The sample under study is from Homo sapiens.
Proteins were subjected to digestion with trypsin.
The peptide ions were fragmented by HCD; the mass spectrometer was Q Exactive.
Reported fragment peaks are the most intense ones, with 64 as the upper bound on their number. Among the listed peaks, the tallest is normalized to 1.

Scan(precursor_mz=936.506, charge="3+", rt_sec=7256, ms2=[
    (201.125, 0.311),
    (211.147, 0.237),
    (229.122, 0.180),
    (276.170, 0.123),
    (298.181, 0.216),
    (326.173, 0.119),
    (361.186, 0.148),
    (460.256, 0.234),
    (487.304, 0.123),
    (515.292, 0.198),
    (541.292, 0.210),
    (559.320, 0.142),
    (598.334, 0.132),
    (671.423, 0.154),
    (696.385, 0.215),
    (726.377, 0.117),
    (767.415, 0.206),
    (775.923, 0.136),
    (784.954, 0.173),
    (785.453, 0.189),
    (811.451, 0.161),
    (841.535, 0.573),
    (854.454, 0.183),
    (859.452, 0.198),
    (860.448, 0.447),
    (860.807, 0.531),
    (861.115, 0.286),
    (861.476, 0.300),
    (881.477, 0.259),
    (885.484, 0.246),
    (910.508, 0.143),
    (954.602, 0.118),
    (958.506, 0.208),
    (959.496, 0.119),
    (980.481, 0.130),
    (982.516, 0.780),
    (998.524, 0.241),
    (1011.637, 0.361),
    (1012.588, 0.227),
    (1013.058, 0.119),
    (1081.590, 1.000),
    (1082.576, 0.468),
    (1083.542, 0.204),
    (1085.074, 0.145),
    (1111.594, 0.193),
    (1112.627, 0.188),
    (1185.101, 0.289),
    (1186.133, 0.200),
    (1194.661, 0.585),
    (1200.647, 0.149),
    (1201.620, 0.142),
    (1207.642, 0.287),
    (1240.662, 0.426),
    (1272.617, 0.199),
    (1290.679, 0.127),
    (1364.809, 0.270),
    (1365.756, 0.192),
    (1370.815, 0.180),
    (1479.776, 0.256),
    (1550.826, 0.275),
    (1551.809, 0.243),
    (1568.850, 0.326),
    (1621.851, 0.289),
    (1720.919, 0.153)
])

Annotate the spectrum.
361.186 is y3+; 460.256 is y4+; 559.320 is y5+; 696.385 is y6+; 767.415 is y7+; 982.516 is y9+; 1081.590 is y10+; 541.292 is y10++; 1194.661 is y11+; 1479.776 is y14+; 1550.826 is y15+; 775.923 is y15++; 1621.851 is y16+; 811.451 is y16++; 1720.919 is y17+; 910.508 is y18++; 1185.101 is y24++; 229.122 is b2+; 326.173 is b3+; 201.125 is a2+; 298.181 is a3+

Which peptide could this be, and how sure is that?
#1 EVPISNGSGFVVAADGLIVTNAHVVADR	99%

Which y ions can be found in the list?
y3, y4, y5, y6, y7, y9, y10, y11, y14, y15, y16, y17, y18 and y24.